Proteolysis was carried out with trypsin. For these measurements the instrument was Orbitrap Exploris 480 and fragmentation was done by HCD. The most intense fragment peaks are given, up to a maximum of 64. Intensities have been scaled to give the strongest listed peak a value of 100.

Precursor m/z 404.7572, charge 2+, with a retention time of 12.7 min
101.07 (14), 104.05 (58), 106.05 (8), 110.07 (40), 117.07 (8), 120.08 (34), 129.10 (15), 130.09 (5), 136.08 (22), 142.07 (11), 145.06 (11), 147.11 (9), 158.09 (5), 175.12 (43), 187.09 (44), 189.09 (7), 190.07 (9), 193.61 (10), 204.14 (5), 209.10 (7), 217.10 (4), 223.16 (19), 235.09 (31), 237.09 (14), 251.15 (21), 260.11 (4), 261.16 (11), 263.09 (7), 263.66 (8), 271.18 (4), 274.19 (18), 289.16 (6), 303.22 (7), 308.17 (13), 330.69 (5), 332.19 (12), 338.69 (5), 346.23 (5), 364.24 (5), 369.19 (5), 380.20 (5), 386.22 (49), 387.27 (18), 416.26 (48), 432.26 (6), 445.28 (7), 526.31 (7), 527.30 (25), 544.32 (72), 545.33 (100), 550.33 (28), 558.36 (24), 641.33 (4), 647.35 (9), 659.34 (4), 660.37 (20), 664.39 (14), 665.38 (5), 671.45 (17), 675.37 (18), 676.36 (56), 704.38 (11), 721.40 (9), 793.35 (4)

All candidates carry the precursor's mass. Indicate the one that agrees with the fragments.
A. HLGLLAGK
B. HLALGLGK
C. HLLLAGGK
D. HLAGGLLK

C
Matched b and y ions: 6 for A, 5 for B, 9 for C and 4 for D.

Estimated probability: 99%
Peak assignments:
| m/z | ion |
|---|---|
| 147.11 | y1 |
| 204.14 | y2 |
| 261.16 | y3 |
| 332.19 | y4 |
| 445.28 | y5 |
| 558.36 | y6 |
| 671.45 | y7 |
| 251.15 | b2 |
| 364.24 | b3 |
| 129.10 | y1-18 |
| 130.09 | y1-17 |
| 346.23 | b3-18 |
| 223.16 | a2 |
| 110.07 | imm(H) |